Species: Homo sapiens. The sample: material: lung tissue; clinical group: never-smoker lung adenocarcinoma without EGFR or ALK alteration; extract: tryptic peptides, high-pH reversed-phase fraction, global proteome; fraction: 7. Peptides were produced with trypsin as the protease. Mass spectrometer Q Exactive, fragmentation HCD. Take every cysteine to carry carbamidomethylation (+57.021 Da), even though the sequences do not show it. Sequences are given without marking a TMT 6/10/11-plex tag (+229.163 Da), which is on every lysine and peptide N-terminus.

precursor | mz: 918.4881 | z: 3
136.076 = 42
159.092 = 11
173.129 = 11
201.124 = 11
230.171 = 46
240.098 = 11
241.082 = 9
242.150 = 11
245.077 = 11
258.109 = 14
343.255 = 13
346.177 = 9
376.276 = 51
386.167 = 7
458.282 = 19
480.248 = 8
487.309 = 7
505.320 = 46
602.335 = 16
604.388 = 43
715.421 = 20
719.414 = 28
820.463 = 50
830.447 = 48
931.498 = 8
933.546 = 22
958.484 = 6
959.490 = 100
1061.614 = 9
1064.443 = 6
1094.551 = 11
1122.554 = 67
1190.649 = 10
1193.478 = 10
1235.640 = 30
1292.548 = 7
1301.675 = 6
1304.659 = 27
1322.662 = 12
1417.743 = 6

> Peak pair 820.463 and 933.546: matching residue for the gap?
The distance between the peaks is 113.083, which fits the residue mass of leucine or isoleucine (L/I), 113.084.

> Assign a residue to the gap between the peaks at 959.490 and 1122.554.
Delta = 163.064; match: tyrosine (Y) (residue mass 163.063).

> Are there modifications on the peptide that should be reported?
No.

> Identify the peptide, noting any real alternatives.
LDGSLDEYLSLQEQLTDVEK
Probability correct: 0.99

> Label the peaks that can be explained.
mz,ion
376.276,y1
505.320,y2
604.388,y3
719.414,y4
820.463,y5
933.546,y6
1061.614,y7
1190.649,y8
343.255,b1
458.282,b2
602.335,b4
715.421,b5
830.447,b6
959.490,b7
1122.554,b8
1235.640,b9
1322.662,b10
1301.675,y9-NH3
1304.659,b10-H2O
1417.743,b11-H2O
487.309,a3
931.498,a7
173.129,internal SL-CO
201.124,internal SL
240.098,internal QE-H2O
242.150,internal LQ
245.077,internal DE
258.109,internal QE
386.167,internal QEQ
136.076,imm(Y)
230.171,cleaved tag

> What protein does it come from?
Serine/threonine-protein kinase SMG1 (SMG1, Q96Q15), residues 2488 to 2507.

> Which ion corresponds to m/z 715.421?
m/z 715.421 is identified as b5, representing the first 5 residues (LDGSL), charge 1+.